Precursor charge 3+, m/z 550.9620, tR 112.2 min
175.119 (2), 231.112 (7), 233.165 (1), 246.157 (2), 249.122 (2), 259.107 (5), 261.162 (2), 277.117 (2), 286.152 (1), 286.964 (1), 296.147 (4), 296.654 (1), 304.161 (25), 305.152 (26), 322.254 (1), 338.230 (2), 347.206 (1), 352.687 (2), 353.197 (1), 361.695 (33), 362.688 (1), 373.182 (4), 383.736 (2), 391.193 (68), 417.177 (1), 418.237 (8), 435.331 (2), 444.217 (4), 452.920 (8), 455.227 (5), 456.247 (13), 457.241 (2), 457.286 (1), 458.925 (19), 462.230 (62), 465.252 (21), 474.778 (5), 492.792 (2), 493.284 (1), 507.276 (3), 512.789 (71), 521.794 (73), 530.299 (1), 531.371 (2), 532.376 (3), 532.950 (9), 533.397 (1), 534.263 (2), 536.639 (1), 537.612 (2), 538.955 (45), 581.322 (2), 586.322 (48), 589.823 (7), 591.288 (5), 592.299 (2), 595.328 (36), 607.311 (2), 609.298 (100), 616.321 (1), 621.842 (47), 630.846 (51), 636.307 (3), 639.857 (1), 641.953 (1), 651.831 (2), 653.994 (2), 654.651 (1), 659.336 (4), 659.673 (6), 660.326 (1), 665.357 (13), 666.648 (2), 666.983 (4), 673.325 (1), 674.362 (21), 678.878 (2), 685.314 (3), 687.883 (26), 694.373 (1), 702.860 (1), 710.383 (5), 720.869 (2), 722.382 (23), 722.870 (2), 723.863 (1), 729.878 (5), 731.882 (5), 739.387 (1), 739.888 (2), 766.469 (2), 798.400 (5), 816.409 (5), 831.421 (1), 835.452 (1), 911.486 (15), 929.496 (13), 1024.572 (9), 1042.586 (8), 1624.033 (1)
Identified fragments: 175.12 (y1); 304.16 (y2); 391.19 (y3); 462.23 (y4); 609.30 (y5); 305.15 (y5²⁺); 722.38 (y6); 361.70 (y6²⁺); 418.24 (y7²⁺); 474.78 (y8²⁺); 589.82 (y10²⁺); 687.88 (y12²⁺); 458.93 (y12³⁺); 277.12 (b2); 816.41 (b7); 929.50 (b8); 1042.59 (b9); 286.15 (y2-H2O); 373.18 (y3-H2O); 444.22 (y4-H2O); 591.29 (y5-H2O); 296.15 (y5-H2O²⁺); 352.69 (y6-H2O²⁺); 530.30 (y9-H2O²⁺); 630.85 (y11-NH3²⁺); 678.88 (y12-H2O²⁺); 259.11 (b2-H2O); 455.23 (b4-H2O); 685.31 (b6-H2O); 798.40 (b7-H2O); 911.49 (b8-H2O); 1024.57 (b9-H2O); 249.12 (a2); 233.17 (internal LF-CO); 261.16 (internal LF)
Proposed peptide: EFPVTELLLFASER
Probability: 99%
Mods: none
Error: -1.4 ppm
Share of listed intensity explained: 52%
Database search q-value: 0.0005
Neutral mass: 1649.864 Da
Order not fixed by the main ion series: E1-F2, P3-V4, T5-E6

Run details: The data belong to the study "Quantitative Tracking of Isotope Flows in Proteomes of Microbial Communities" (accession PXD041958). Sample conditions: organism: acid mine drainage microbial community; material: biofilm; time: time point 0; setting: laboratory bioreactor, 40 °C, aerobic. Digestion protease: trypsin. The mass spectrometer used was LTQ Orbitrap Velos, with CID as the fragmentation method.